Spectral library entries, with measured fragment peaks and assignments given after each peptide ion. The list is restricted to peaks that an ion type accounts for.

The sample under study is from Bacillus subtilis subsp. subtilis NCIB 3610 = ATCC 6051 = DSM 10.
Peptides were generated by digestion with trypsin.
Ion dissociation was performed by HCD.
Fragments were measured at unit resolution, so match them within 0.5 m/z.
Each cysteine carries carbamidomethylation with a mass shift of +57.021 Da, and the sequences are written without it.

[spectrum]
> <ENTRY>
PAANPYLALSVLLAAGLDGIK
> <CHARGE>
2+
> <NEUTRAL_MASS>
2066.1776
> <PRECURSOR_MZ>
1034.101
               m/z Relative intensity              label
            354.19                100                 b4
            744.37                 48                 y8
            970.38                 42                y10
           1156.59                 40                y12
            602.18                 36                 y6
            597.09                 33             b6-NH3
            857.39                 29                 y9
            727.21                 28                 b7
            326.16                 25                 a4
            434.22                 24             b5-NH3
            673.29                 24                 y7
            240.19                 24                 b3
            355.28                 20             b4 13C
            317.21                 19                 y3
            745.42                 19             y8 13C
            337.10                 17             b4-NH3
            432.20                 17                 y4
            710.23                 16             b7-NH3
            614.13                 15                 b6
            911.21                 15                 b9
            971.41                 14            y10 13C
Chance of being right: 0.99

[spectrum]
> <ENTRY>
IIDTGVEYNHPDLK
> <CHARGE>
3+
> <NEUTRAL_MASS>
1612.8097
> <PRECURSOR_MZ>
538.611
               m/z Relative intensity              label
            260.20                100                 y2
            472.24                 92                 y4
           1015.41                 73                 y8
            694.45                 66            y12(2+)
            886.39                 43                 y7
            636.96                 43            y11(2+)
            227.10                 38                 b2
            586.40                 32            y10(2+)
           1016.47                 26             y8 13C
            723.23                 25                 y6
            508.21                 22             y8(2+)
           1171.51                 21                y10
            473.28                 21             y4 13C
            751.15                 20            y13(2+)
            609.23                 18                 y5
            997.41                 16             y8-H2O
            209.13                 15             b2-H2O
            342.14                 14                 b3
           1172.53                 13            y10 13C
            242.17                 11             y2-H2O
            375.09                 11                 y3
            415.22                 10                 a4
Chance of being right: 0.99

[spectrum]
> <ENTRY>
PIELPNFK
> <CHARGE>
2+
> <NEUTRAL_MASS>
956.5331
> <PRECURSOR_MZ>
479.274
               m/z Relative intensity              label
            505.22                100                 y4
            747.32                 79                 y6
            860.36                 40                 y7
            211.11                 32                 b2
            618.28                 31                 y5
            340.19                 29                 b3
            748.31                 23             y6 13C
            294.21                 18                 y2
            506.17                 18             y4 13C
            601.19                 16             y5-NH3
            488.14                 16             y4-NH3
            729.34                 16             y6-H2O
            453.19                 13                 b4
            861.44                 13             y7 13C
            619.27                 10             y5 13C
            470.50                 10          p-H2O(2+)
            408.13                  8                 y3
            602.29                  5         y5-NH3 13C
            487.15                  4             y4-H2O
            664.22                  4                 b6
            391.20                  4             y3-NH3
            425.18                  4                 a4
            276.17                  4             y2-H2O
            811.29                  3                 b7
Chance of being right: 0.99